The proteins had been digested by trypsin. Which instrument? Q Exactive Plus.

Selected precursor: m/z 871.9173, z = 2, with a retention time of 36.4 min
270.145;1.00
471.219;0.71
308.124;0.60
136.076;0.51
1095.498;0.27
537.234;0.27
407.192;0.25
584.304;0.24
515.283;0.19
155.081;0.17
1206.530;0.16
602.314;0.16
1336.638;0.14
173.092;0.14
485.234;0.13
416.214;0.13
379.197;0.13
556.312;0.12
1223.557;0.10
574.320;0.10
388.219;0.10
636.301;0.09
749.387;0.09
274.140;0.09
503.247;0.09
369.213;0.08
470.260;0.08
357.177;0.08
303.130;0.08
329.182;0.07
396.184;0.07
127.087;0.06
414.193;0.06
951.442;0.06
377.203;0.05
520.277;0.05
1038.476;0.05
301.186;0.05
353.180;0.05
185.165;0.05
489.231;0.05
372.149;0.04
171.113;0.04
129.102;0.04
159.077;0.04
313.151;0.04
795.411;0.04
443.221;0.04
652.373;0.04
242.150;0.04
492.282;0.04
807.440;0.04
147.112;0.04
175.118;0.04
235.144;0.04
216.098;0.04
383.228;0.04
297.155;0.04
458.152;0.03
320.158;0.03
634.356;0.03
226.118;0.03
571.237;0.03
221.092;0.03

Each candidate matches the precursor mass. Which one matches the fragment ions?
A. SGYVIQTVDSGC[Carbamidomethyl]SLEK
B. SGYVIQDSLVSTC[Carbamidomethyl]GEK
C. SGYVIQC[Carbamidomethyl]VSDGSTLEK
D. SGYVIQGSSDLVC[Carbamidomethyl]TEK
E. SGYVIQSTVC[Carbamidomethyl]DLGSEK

It is D, SGYVIQGSSDLVC[Carbamidomethyl]TEK. b and y ions matched: 9 for A, 7 for B, 7 for C, 13 for D and 7 for E.

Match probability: 99%
Peak labels: [(129.102, "y1-18"), (136.076, "imm. Y"), (147.112, "y1"), (308.124, "b3"), (320.158, "int GYV"), (377.203, "y3"), (379.197, "a4"), (407.192, "b4"), (492.282, "a5"), (520.277, "b5"), (537.234, "y4"), (636.301, "y5"), (749.387, "y6"), (951.442, "y8"), (1038.476, "y9"), (1095.498, "y10"), (1206.530, "y11-17"), (1223.557, "y11"), (1336.638, "y12")]